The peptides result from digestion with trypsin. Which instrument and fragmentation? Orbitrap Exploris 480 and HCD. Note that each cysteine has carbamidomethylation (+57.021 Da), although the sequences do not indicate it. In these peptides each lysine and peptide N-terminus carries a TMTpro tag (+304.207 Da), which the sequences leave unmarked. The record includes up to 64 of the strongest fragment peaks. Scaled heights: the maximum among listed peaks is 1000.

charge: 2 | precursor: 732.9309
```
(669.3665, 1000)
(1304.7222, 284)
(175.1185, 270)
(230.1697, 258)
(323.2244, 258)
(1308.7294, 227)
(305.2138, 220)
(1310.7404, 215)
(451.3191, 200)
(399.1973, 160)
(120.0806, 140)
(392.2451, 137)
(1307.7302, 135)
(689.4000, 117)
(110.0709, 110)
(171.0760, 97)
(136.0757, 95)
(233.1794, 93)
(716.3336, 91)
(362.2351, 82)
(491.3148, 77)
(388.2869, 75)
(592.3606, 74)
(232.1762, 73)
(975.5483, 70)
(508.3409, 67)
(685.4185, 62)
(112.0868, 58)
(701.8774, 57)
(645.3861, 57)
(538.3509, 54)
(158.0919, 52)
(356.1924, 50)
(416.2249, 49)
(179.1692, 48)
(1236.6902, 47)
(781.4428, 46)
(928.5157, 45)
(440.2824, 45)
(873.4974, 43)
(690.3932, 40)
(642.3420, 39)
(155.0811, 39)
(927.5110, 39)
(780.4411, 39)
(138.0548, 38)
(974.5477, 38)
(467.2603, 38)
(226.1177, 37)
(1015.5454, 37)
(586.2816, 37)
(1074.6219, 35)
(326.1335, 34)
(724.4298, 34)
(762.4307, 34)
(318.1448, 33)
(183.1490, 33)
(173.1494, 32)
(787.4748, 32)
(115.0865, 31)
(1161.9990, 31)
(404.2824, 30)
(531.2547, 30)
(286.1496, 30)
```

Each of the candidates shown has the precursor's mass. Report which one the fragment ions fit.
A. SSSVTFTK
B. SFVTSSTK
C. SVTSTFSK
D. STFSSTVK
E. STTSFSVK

Option C.

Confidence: 0.99
Ion assignments: y1 at 451.3191 | y2 at 538.3509 | y3 at 685.4185 | y5 at 873.4974 | y6 at 974.5477 | b1 at 392.2451 | b2 at 491.3148 | b3 at 592.3606 | b5 at 780.4411 | b6 at 927.5110 | b5-18 at 762.4307 | immonium F at 120.0806 | intact tag at 305.2138 | b6 iso1 at 928.5157